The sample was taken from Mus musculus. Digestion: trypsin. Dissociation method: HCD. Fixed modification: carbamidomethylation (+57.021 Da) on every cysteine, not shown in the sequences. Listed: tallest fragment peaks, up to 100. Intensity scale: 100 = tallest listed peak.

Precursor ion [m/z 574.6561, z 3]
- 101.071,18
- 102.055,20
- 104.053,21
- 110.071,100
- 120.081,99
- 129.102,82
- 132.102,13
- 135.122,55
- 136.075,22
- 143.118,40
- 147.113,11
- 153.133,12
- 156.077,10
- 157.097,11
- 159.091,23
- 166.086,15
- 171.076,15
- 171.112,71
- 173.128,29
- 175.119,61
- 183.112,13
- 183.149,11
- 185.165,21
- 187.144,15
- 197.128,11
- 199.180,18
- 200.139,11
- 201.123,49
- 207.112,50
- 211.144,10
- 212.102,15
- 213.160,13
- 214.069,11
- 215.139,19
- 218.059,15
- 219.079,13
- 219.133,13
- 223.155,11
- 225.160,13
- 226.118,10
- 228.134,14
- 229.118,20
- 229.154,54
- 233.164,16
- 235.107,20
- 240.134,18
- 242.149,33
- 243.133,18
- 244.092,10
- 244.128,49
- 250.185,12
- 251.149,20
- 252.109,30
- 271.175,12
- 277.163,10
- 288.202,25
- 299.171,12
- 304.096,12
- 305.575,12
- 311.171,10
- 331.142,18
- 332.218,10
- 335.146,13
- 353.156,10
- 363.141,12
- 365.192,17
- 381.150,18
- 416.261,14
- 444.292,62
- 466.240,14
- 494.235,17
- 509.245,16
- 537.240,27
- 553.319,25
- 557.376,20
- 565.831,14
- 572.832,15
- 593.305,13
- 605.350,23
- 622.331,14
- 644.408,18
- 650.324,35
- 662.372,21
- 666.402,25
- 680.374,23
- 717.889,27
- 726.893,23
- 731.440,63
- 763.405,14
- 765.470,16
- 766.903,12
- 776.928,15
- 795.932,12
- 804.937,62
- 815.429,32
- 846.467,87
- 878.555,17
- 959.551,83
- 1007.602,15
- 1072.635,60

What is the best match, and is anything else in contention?
1. IGVEGGHLIDSSLGVLR [high]

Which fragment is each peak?
175.12 is y1, 288.20 is y2, 444.29 is y4, 557.38 is y5, 644.41 is y6, 731.44 is y7, 846.47 is y8, 959.55 is y9, 1072.64 is y10, 605.35 is y11++, 662.37 is y13++, 726.89 is y14++, 804.94 is y16++, 171.11 is b2, 650.32 is b7, 763.41 is b8, 717.89 is b15++, 271.18 is y2-NH3, 795.93 is y16-H2O++, 143.12 is a2, 622.33 is a7, 244.09 is internal-EGG, 252.11 is internal-GGH, 365.19 is internal-GGHL, 381.15 is internal-EGGH, 102.06 is Imm-E, 110.07 is Imm-H

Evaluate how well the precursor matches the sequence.
Calculation gives m/z 574.6563, hence an error of -0.4 ppm.

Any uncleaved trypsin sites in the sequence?
None present.